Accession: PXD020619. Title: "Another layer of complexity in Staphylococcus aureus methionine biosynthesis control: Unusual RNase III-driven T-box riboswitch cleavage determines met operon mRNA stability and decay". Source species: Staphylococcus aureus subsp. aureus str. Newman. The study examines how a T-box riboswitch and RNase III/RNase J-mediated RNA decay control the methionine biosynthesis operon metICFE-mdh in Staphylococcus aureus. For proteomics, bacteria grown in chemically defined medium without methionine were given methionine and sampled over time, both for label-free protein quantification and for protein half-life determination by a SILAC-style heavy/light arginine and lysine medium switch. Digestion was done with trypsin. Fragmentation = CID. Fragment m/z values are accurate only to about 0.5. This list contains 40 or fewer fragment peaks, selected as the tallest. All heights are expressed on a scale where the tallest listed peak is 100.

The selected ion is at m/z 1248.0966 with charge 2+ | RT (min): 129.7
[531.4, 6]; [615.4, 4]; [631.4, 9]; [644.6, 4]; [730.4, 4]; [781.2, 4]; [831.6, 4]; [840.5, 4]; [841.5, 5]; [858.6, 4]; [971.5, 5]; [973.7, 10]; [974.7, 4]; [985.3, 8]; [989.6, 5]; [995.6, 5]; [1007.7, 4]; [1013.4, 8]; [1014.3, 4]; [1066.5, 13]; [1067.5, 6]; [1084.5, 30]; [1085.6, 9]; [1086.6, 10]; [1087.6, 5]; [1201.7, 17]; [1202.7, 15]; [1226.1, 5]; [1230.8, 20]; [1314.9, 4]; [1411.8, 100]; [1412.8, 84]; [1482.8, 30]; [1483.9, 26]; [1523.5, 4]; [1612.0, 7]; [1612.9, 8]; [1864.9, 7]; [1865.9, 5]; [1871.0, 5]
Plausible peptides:
  YVDTFEEEAPIDLDQVQQDLK (0.99)
Modifications: none; Monoisotopic mass: 2494.1751 Da; Share of listed intensity explained: 84%; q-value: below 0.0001; Source protein: site-specific DNA-methyltransferase (adenine-specific) (hsdM, A0A0H3K971); Precursor neutral mass: 2494.179 Da; Residues whose order the peaks leave open: Y1-E7, P10-I11, Q17-K21
Peak labels: 631.4: y5, 730.4: y6, 840.5: y7-18, 841.5: y7-17, 858.6: y7, 973.7: y8, 974.7: y8 isotope, 985.3: a8, 1013.4: b8, 1014.3: b8 isotope, 1066.5: b9-18, 1067.5: b9-18 isotope, 1084.5: b9, 1085.6: b9 isotope, 1086.6: y9, 1087.6: y9 isotope, 1201.7: y10, 1202.7: y10 isotope, 1411.8: y12, 1412.8: y12 isotope, 1482.8: y13, 1483.9: y13 isotope, 1612.0: y14, 1612.9: y14 isotope, 1864.9: b16, 1865.9: b16 isotope